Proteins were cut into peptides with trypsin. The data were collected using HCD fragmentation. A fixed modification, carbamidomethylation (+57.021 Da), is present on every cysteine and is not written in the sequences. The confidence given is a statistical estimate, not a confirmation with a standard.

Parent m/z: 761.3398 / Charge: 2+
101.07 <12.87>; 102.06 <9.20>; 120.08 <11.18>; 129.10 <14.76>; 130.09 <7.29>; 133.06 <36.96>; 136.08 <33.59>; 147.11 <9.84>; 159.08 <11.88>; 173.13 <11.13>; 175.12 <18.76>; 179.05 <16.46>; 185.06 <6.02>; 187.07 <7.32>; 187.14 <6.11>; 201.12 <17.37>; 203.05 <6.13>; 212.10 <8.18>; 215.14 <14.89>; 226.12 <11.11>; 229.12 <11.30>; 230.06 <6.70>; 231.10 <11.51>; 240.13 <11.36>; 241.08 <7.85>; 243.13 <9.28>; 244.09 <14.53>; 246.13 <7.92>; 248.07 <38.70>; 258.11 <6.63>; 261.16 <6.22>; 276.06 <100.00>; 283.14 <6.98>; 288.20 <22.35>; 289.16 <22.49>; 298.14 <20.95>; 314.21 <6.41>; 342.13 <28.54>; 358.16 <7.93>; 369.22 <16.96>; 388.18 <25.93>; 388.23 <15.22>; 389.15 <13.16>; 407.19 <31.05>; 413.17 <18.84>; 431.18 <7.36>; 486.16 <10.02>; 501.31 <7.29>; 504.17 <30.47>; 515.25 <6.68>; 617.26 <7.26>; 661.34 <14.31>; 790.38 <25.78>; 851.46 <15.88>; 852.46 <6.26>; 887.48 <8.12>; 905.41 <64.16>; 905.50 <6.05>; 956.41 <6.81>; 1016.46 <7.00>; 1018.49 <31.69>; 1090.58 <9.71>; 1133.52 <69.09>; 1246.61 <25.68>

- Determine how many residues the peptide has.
  It has 12 residues.

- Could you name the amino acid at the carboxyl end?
  The residue is arginine (R).

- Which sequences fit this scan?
  N[Deamidated]CIDIDECLVNR (confidence 99%)

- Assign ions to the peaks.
  276.06 -> b2, 1133.52 -> y9, 905.41 -> y7, 248.07 -> a2, 1018.49 -> y8, 504.17 -> b4, 790.38 -> y6, 1246.61 -> y10, 289.16 -> y2, 175.12 -> y1, 201.12 -> ID-28 internal, 388.23 -> y3, 661.34 -> y5, 389.15 -> b3, 229.12 -> ID internal, 486.16 -> b4-18, 102.06 -> immonium E, 358.16 -> IDE internal, 501.31 -> y4, 617.26 -> b5